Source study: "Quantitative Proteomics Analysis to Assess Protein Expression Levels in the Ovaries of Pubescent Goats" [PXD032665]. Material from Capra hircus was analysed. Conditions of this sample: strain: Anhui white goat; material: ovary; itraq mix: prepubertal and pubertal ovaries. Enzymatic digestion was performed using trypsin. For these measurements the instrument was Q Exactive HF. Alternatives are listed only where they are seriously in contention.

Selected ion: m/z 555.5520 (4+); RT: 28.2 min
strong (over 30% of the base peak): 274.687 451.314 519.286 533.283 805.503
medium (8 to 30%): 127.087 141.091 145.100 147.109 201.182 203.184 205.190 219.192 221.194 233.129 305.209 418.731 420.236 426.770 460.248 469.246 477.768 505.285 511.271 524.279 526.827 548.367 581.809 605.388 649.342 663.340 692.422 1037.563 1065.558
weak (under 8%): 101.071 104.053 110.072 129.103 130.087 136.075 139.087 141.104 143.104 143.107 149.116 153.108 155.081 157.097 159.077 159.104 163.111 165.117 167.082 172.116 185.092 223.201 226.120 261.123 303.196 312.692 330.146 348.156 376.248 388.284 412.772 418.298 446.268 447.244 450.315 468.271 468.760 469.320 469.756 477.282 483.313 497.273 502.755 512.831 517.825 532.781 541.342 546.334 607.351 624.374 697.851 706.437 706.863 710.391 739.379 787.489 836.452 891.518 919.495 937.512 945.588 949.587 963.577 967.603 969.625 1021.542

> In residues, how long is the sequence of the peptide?
Residues: 14.

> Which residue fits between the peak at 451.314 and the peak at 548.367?
The gap comes to 97.053. The residue that fits is proline (P), residue mass 97.053.

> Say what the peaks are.
451.31,y1 +K[+304.2054]
548.37,y2 +P
274.69,y2²⁺
605.39,y3 +G
303.20,y3²⁺
706.44,y4 +T
468.27,b1 +[+304.2054]-Y
624.37,b2 +R
312.69,b2²⁺
836.45,b4 +PD
418.73,b4²⁺
1065.56,b6 +TQ
533.28,b6²⁺
581.81,b7²⁺ +P
663.34,b8²⁺ +Y
706.86,b9²⁺ +S
607.35,b2-NH3
919.50,b5-H2O
460.25,b5-H2O²⁺
524.28,b6-H2O²⁺
697.85,b9-H2O²⁺
1037.56,a6
330.15,int PYS-H2O
348.16,int PYS
101.07,immonium Q
136.08,immonium Y
305.21,cleaved tag

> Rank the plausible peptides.
[+304.2054]-YRPDTQPYSTTGPK[+304.2054], confident